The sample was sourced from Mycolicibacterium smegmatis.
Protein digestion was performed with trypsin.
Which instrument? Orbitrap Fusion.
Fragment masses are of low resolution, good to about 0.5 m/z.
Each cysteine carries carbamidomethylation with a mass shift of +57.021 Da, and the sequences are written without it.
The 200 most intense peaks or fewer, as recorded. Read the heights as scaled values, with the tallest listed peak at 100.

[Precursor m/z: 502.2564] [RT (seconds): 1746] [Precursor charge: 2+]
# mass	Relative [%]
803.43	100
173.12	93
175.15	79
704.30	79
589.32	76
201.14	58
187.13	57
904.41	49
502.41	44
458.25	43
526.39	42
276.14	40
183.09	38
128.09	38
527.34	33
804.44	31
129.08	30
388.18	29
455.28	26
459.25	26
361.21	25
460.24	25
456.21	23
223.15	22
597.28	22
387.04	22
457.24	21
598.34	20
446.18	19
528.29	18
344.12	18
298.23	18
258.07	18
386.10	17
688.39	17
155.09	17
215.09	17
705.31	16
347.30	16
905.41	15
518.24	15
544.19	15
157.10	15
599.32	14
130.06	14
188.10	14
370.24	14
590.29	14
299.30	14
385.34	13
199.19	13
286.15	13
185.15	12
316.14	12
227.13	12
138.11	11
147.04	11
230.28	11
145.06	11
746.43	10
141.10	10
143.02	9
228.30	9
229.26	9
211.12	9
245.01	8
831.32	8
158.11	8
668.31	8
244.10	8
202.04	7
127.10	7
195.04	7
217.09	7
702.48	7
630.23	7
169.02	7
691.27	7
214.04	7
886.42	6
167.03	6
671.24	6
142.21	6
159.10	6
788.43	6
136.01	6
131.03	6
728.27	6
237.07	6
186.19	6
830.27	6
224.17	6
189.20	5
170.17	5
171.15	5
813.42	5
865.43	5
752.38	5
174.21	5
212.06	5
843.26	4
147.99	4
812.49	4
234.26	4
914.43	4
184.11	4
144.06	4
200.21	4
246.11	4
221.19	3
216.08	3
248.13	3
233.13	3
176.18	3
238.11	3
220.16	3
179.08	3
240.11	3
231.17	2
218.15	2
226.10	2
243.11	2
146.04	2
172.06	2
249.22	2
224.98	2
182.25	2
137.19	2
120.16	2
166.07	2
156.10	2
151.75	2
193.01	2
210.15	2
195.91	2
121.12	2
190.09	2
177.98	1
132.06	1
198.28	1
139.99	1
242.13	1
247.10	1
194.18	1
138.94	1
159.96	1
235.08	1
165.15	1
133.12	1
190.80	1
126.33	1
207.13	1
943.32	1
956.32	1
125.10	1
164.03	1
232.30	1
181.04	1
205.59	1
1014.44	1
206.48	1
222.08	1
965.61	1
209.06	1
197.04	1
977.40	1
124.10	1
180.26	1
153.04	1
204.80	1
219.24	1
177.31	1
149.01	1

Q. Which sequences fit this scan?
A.
  VTVDEVADR (prob. 99%)

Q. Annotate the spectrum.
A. 803.43 is y7+; 173.12 is a2+; 175.15 is y1+; 704.30 is y6+; 589.32 is y5+; 201.14 is b2+; 904.41 is y8+; 183.09 is b2-H2O+; 804.44 is y7+ isotope; 361.21 is y3+; 460.24 is y4+; 705.31 is y6+ isotope; 905.41 is y8+ isotope; 544.19 is b5+; 157.10 is y1-H2O+; 590.29 is y5+ isotope; 886.42 is y8-H2O+